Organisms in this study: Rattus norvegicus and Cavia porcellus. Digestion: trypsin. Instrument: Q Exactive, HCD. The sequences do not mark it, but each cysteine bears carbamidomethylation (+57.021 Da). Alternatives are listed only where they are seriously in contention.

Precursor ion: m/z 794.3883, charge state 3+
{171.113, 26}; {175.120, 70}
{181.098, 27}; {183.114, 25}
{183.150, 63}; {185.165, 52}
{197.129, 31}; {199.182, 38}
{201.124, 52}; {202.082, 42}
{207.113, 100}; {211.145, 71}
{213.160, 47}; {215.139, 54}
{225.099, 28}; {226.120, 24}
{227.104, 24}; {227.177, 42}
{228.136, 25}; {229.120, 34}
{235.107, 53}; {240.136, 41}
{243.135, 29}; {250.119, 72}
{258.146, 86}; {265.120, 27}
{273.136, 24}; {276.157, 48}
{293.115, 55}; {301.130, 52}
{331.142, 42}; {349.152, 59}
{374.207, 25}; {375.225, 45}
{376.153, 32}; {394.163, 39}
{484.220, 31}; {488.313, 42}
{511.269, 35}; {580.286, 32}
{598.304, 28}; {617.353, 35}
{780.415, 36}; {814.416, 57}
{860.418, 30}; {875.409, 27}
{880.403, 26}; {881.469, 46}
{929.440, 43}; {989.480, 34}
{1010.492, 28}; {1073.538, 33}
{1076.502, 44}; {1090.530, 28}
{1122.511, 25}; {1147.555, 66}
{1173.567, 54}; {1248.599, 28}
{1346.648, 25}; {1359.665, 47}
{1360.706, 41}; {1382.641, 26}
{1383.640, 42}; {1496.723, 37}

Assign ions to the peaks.
* 207.11 = a2+
* 235.11 = b2+
* 258.15 = y2-H2O+
* 276.16 = y2+
* 331.14 = b3-H2O+
* 349.15 = b3+
* 374.21 = int YPL
* 375.23 = y3+
* 376.15 = int YET-H2O
* 394.16 = int YET
* 488.31 = y4+
* 511.27 = int PLYH
* 598.30 = int PLYHS
* 617.35 = y5+
* 780.42 = y6+
* 881.47 = y7+
* 1010.49 = y8+
* 1173.57 = y9+
* 1359.67 = y11+
* 1496.72 = y12+

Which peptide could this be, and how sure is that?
{"FSNYPLYHSVYETYELVEK": "high"}

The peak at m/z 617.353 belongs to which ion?
What appears at m/z 617.353 is y5+, namely the last 5 residues (ELVEK), charge 1+.

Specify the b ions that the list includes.
b2 and b3.